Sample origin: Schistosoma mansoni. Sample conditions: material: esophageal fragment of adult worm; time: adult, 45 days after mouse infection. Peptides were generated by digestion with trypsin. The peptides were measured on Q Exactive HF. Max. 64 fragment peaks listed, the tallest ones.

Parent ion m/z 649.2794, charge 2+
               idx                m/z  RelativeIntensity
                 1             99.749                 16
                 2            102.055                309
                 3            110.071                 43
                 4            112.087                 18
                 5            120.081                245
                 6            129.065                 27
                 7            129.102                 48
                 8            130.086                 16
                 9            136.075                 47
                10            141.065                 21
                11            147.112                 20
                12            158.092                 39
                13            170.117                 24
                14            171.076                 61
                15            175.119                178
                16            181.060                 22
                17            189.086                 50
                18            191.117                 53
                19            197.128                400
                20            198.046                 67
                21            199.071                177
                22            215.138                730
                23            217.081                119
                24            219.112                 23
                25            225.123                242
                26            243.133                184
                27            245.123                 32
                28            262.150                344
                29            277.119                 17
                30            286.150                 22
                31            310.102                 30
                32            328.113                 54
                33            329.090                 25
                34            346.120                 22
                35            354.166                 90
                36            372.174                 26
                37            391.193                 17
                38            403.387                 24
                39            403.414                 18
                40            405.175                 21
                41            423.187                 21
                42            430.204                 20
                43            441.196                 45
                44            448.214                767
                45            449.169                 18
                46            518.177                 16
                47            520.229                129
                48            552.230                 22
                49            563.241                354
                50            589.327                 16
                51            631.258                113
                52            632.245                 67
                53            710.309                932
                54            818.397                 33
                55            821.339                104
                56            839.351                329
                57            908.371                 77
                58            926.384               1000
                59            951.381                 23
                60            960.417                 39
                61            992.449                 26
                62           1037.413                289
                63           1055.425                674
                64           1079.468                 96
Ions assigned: 175.119 y1; 262.150 y2; 391.193 y3; 448.214 y4; 563.241 y5; 710.309 y6; 839.351 y7; 926.384 y8; 1055.425 y9; 243.133 b2; 372.174 b3; 158.092 y1-NH3; 245.123 y2-NH3; 430.204 y4-H2O; 821.339 y7-H2O; 908.371 y8-H2O; 1037.413 y9-H2O; 225.123 b2-H2O; 354.166 b3-H2O; 441.196 b4-H2O; 102.055 a1; 215.138 a2; 189.086 internal-ES-CO; 199.071 internal-ES-H2O; 217.081 internal-ES; 277.119 internal-EF; 112.087 imm R-NH3; 120.081 imm F
ID: ELESEFDGESR [confident]
Chemical formula: C53H80N14O24
Share of listed intensity explained: 81%
Backbone bonds with an ion: 9 of 10
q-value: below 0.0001
Order not fixed by the main ion series: E1-L2